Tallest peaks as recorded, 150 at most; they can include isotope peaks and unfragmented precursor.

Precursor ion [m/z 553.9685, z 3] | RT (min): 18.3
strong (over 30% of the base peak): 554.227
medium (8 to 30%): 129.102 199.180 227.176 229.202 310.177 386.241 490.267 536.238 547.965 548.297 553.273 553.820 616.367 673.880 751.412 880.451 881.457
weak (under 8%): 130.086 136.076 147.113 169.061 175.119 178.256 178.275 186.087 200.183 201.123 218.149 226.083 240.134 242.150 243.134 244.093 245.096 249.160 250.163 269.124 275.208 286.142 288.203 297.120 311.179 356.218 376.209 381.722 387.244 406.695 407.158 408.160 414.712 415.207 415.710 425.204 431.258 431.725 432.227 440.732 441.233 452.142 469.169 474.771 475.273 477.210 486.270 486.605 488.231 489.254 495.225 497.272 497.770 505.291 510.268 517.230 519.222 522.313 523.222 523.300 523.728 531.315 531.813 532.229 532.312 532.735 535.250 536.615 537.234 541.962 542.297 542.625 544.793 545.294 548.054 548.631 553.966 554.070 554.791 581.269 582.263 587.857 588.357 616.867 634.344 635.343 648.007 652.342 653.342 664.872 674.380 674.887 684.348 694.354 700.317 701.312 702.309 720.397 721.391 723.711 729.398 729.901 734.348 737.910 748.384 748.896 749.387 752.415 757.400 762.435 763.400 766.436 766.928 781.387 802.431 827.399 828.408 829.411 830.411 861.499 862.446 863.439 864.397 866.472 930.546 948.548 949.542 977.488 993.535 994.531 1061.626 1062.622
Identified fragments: y1+ +K = 147.11, y2+ +K = 275.21, y4+ +TE = 505.29, y5+ +E = 634.34, y6+ +K = 762.44, y6++ = 381.72, y7+ +V = 861.50, y7++ = 431.26, y8+ +S = 948.55, y8++ = 474.77, y9+ +L = 1061.63, y9++ = 531.32, y10++ +L = 587.86, y11++ +G = 616.37, y12++ +D = 673.88, y13++ +Q = 737.91, b2+ +QG = 186.09, b14++ = 757.40, y1-H2O+ = 129.10, y1-NH3+ = 130.09, y3-H2O+ = 386.24, y9-H2O++ = 522.31, y12-H2O++ = 664.87, y13-NH3++ = 729.40, b2-NH3+ = 169.06, b3-NH3+ = 297.12, b5-NH3+ = 469.17, b6-H2O+ = 581.27, b7-H2O+ = 694.35, b8-H2O+ = 781.39, b9-H2O+ = 880.45, b13-H2O++ = 684.35, b14-H2O++ = 748.38, parent-H2O+++ = 547.97, parent+++ = 553.97, int DGL = 286.14, y3-H2O+ isotope = 387.24, y8++ isotope = 475.27, y9++ isotope = 531.81, y9++ 2nd isotope = 532.31, parent-H2O+++ isotope = 548.30, parent-H2O+++ 2nd isotope = 548.63, y10++ isotope = 588.36, y11++ isotope = 616.87, y5+ isotope = 635.34, y12++ isotope = 674.38, y12++ 2nd isotope = 674.89, y13-NH3++ isotope = 729.90, b9-H2O+ isotope = 881.46, y9+ isotope = 1062.62
Putative peptide: QGQDGLLSVKETEKK
Est. probability: 99%
PTMs: none
Chemical formula: C70H122N20O26
Error: -0.1 ppm
Bonds covered: 12 of 14
Source protein: Endoplasmic reticulum resident protein 29 (Erp29, P57759)
Residues: 185-199

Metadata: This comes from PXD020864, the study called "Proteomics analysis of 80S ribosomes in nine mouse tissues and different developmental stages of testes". Species sampled: Mus musculus. Experimental condition: material: kidney; time: adult; extract: 80S ribosome (monosome) proteins. The proteins had been digested by trypsin. Peptides were fragmented with HCD and the spectra were recorded on Orbitrap Fusion Lumos.